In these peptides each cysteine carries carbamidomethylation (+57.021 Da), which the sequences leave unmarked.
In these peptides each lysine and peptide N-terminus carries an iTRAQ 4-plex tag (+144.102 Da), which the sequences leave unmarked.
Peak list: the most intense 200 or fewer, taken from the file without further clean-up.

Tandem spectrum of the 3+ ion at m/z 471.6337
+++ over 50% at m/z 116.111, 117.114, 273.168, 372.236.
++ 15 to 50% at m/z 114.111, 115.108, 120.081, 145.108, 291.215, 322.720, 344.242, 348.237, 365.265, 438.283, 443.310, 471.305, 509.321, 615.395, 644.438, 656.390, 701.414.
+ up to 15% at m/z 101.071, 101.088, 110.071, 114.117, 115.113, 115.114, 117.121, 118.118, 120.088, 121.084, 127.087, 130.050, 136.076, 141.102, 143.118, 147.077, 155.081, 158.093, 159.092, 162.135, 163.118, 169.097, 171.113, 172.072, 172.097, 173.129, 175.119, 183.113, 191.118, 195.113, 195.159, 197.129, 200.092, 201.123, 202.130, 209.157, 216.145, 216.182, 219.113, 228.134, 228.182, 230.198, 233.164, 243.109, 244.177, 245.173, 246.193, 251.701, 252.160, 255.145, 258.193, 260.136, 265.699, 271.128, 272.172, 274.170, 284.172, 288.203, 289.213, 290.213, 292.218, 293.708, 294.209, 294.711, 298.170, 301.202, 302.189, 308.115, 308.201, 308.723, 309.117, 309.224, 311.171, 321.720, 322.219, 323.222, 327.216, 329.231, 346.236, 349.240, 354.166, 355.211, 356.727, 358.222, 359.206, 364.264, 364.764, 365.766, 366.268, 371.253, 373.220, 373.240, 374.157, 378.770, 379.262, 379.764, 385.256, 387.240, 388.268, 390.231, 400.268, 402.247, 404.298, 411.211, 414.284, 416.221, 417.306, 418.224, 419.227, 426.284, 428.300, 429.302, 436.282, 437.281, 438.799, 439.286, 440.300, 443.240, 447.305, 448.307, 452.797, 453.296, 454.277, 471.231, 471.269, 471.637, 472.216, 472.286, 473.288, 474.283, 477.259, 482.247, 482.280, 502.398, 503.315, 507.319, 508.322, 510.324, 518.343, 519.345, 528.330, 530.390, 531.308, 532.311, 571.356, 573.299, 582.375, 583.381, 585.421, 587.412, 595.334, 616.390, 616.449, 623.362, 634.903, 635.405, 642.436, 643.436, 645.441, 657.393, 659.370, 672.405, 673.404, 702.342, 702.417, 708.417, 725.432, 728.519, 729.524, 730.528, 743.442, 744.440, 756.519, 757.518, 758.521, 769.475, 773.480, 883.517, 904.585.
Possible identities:
#1 KIGGIFAFK: 0.90
Mods: only the fixed ones | Formula: C61[13C]9H113N14[15N]3O13 | Precursor error: -8.8 ppm | Intensity explained: 43% | Cleavages seen: 8 of 8 | Protein: Sterol carrier protein 2 (Scp2, P32020) | Residues: 454-462 | Neutral mass: 1411.879 Da
Ions assigned:
  114.111 tag reporter
  114.117 tag reporter
  115.108 tag reporter
  115.113 tag reporter
  115.114 tag reporter
  116.111 tag reporter
  117.114 tag reporter
  117.121 tag reporter
  118.118 tag reporter isotope
  120.081 immonium F
  121.084 immonium F isotope
  145.108 cleaved tag
  209.157 b1 2+
  228.134 internal-IGG
  265.699 b2 2+
  291.215 y1
  292.218 y1 isotope
  294.209 b3 2+
  294.711 b3 2+ isotope
  322.720 b4 2+
  323.222 b4 2+ isotope
  379.262 b5 2+
  379.764 b5 2+ isotope
  417.306 b1
  438.283 y2
  439.286 y2 isotope
  452.797 b6 2+
  453.296 b6 2+ isotope
  471.637 precursor 3+
  502.398 a2
  509.321 y3
  510.324 y3 isotope
  530.390 b2
  587.412 b3
  644.438 b4
  645.441 b4 isotope
  656.390 y4
  657.393 y4 isotope
  729.524 a5
  730.528 a5 isotope
  757.518 b5
  758.521 b5 isotope
  769.475 y5
  883.517 y7
  904.585 b6

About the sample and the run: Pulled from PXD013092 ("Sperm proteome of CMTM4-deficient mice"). This one is from Mus musculus. Sample details: material: sperm; itraq mix: Cmtm4 knockout and wild type. The peptides result from digestion with trypsin. For these measurements the instrument was Q Exactive.